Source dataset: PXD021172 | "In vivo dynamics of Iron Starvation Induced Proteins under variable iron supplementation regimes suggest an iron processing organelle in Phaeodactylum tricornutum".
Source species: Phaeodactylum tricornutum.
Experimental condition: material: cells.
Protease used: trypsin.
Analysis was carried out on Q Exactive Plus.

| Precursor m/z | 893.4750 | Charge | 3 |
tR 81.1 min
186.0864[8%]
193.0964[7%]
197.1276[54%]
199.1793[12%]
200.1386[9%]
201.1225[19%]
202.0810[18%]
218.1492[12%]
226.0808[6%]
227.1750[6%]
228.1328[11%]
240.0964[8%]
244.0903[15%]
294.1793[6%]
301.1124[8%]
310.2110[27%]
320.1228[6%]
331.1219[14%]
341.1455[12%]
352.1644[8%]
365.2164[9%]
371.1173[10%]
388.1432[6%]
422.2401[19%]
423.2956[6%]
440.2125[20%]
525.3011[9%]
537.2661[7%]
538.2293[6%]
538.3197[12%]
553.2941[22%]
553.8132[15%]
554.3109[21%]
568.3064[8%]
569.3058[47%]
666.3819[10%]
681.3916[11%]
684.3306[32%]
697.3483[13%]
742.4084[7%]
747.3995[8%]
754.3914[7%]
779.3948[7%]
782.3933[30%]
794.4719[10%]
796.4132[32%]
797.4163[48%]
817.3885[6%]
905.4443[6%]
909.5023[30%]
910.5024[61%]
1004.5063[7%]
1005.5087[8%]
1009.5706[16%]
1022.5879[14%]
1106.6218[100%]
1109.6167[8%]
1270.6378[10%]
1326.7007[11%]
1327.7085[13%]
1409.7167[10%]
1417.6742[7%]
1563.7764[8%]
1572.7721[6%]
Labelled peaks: 218.1492 y2; 365.2164 y3; 422.2401 y4; 569.3058 y5; 684.3306 y6; 797.4163 y7; 910.5024 y8; 1009.5706 y9; 1106.6218 y10; 553.8132 y10 2+; 1326.7007 y12; 697.3483 b6; 796.4132 b7; 909.5023 b8; 1022.5879 b9; 1109.6167 b10; 1409.7167 b13; 1572.7721 b14; 200.1386 y2-H2O; 779.3948 b7-NH3; 201.1225 a2; 197.1276 internal-PV; 199.1793 internal-LI-CO; 202.0810 internal-SN; 226.0808 internal-EN-H2O; 227.1750 internal-LI; 244.0903 internal-EN; 301.1124 internal-NEG; 310.2110 internal-PVI; 320.1228 internal-DFG; 331.1219 internal-SNE; 341.1455 internal-PEN; 352.1644 internal-FGF; 388.1432 internal-SNEG; 423.2956 internal-PVII; 440.2125 internal-PENV; 538.3197 internal-PVIID; 553.2941 internal-PENVL; 666.3819 internal-PENVLI; 1327.7085 y12 13C
Match: DLKPENVLISNEGYPVIIDFGFAK - near certain, 99%
Elemental formula: C125H192N28O37
Precursor error: +1.1 ppm
Backbone bonds with an ion: 16 of 23
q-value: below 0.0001
Source protein: Protein kinase domain-containing protein (PTTT1_LOCUS46688, A0A8J9SVI8)
Organism: Phaeodactylum tricornutum
Observed mass: 2677.403 Da